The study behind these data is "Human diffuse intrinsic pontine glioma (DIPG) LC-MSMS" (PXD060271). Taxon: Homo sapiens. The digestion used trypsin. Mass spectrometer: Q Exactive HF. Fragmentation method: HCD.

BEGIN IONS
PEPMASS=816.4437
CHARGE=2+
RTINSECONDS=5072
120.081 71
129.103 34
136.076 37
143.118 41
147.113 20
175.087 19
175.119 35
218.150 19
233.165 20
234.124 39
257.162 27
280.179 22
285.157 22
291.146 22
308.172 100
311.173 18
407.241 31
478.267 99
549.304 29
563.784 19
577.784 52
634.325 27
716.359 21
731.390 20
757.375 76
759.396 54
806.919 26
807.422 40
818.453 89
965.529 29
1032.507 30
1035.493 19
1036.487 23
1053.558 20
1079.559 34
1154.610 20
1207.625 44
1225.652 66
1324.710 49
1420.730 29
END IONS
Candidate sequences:
1) LH[Carbamidomethyl]VTALDYLAPYAK (45%)
2) [Carbamidomethyl]-LHVTALDYLAPYAK (25%)
3) anything else (30%)
Assignments, taking the likeliest candidate:
129.103,y1-H2O
136.076,Y immonium
147.113,y1
218.150,y2
280.179,a2
308.172,b2
407.241,b3
478.267,y4
549.304,y5
1053.558,y9
1154.610,b10
1207.625,y11-H2O
1225.652,y11
1324.710,y12